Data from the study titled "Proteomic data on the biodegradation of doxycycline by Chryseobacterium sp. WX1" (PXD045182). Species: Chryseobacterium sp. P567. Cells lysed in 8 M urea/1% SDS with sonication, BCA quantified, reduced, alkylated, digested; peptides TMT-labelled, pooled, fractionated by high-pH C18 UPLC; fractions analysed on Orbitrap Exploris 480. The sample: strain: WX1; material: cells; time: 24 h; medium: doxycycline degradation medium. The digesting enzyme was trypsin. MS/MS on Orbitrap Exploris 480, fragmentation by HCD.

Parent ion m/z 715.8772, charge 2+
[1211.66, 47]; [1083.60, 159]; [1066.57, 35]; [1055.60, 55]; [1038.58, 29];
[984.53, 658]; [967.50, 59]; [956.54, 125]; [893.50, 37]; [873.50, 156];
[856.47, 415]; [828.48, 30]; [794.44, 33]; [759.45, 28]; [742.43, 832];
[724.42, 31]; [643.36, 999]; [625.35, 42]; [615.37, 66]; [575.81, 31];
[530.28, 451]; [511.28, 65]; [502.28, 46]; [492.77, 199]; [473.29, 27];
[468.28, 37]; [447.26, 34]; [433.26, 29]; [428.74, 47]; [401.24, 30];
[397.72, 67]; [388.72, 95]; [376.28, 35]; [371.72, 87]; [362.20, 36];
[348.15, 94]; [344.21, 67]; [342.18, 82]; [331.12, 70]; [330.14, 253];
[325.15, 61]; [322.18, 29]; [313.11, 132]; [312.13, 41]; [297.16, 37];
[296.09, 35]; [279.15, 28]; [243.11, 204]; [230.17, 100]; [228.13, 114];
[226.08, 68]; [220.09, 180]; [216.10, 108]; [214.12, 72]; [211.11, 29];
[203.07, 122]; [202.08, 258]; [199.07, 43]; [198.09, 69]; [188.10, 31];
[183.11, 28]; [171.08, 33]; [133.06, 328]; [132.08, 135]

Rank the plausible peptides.
[+229.1629]-NGELVNQVQSN
Confidence: 99%

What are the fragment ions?
133.06 y1, 188.10 internal-QS-CO, 198.09 internal-QS-H2O, 203.07 y2-NH3, 214.12 internal-VN, 216.10 internal-QS, 220.09 y2, 228.13 internal-QV, 230.17 intact tag, 243.11 internal-NQ, 330.14 y3-H2O, 331.12 y3-NH3, 342.18 internal-VNQ, 344.21 b1, 348.15 y3, 401.24 b2, 502.28 a3, 530.28 b3, 615.37 a4, 625.35 b4-H2O, 643.36 b4, 724.42 b5-H2O, 742.43 b5, 828.48 a6, 856.47 b6, 956.54 a7, 967.50 b7-NH3, 984.53 b7, 1055.60 a8, 1066.57 b8-NH3, 1083.60 b8, 1211.66 b9

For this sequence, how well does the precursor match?
Computed m/z 715.8755, giving +2.4 ppm error.